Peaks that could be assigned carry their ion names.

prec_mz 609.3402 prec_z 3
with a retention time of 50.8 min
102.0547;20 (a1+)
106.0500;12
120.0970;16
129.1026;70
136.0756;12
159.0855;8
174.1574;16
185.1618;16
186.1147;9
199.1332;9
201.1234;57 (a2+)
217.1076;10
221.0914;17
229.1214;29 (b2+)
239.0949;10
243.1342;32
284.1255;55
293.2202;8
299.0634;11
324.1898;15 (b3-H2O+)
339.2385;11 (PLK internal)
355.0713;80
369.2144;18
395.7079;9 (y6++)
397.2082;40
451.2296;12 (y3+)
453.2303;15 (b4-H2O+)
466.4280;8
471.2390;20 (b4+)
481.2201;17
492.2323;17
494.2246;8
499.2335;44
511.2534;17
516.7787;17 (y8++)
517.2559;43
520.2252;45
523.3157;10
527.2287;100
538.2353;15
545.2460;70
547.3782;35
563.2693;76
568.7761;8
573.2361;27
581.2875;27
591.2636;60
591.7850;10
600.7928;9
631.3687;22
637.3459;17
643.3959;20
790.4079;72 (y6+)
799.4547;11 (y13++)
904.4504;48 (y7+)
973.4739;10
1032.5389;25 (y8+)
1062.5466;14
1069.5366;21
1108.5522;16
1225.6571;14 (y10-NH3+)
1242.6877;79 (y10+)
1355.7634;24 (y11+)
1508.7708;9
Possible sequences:
#1 EVIELPLKNPEIFER, 99%
PTMs: none | Precursor mass error: +0.1 ppm | Matched intensity: 28% | Bonds covered: 7 of 14 | Observed mass: 1824.999 Da

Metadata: The proteins had been digested by trypsin.